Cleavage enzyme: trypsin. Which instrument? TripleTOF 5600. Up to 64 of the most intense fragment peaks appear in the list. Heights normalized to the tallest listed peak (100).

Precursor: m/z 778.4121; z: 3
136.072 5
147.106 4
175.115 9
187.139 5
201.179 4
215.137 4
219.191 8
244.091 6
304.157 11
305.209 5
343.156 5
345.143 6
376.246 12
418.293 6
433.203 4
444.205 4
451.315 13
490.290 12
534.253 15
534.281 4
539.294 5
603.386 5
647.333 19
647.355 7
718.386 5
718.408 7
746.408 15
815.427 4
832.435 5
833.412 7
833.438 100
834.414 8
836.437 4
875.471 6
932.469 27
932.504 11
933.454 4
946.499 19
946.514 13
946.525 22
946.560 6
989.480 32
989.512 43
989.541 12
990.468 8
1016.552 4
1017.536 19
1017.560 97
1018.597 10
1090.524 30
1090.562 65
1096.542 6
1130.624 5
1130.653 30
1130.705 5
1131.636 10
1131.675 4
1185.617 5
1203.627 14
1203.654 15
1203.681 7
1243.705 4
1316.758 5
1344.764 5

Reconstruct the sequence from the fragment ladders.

For precursor m/z 778.4121 and charge 3+: neutral mass 2332.214 Da.

y series from the C-terminal end, starting value H2O + H+ (19.018):
y2 304.157: +285.139 = possibly E + R, or V + W (order not shown)
y3 433.203: +129.046 = E
y4 534.253: +101.050 = T
y5 647.333: +113.080 = L/I
y6 746.408: +99.075 = V
y? 932.469: +186.061 = possibly W, or A + D, or E + G (order not shown)
y? 989.480: +57.011 = G
y? 1090.524: +101.044 = T
y? 1203.627: +113.103 = L/I
What is left from the last y ion to MH+: 1129.59 = residues left unassigned

b ladder (N-terminus first), start = proton (1.007):
b1 376.246: +375.239 = A with the terminal +304.21
b2 490.290: +114.044 = N
b3 603.386: +113.096 = L/I
b4 718.408: +115.022 = D
b5 833.438: +115.030 = D
b6 946.514: +113.076 = L/I
b7 1017.560: +71.046 = A
b? 1344.764: +327.204 = residues left unassigned

The complement of y 1203.627 lies 113.04 from b 1017.560: L/I

Together the steps give [iTRAQ8plex]-ANLDDLALLTG<186.061>VLTE<285.139>, with each open stretch written as its mass. L stands for leucine or isoleucine, which have the same mass.

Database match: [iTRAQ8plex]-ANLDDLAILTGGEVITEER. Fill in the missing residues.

186.061 = GE (calculated 186.064)
285.139 = ER (calculated 285.144)
Whole peptide: calculated 2332.243 Da, measured 2332.214.

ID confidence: 99%
Fragment assignments: {"215.137": "internal LT", "244.091": "internal GGE", "304.157": "y2", "305.209": "tag ion", "376.246": "b1", "433.203": "y3", "490.290": "b2", "534.253": "y4", "603.386": "b3", "647.333": "y5", "718.408": "b4", "746.408": "y6", "815.427": "b5-H2O", "833.438": "b5", "932.469": "y8", "946.514": "b6", "989.480": "y9", "1017.560": "b7", "1090.524": "y10", "1130.624": "b8", "1185.617": "y11-H2O", "1203.627": "y11", "1243.705": "b9", "1344.764": "b10"}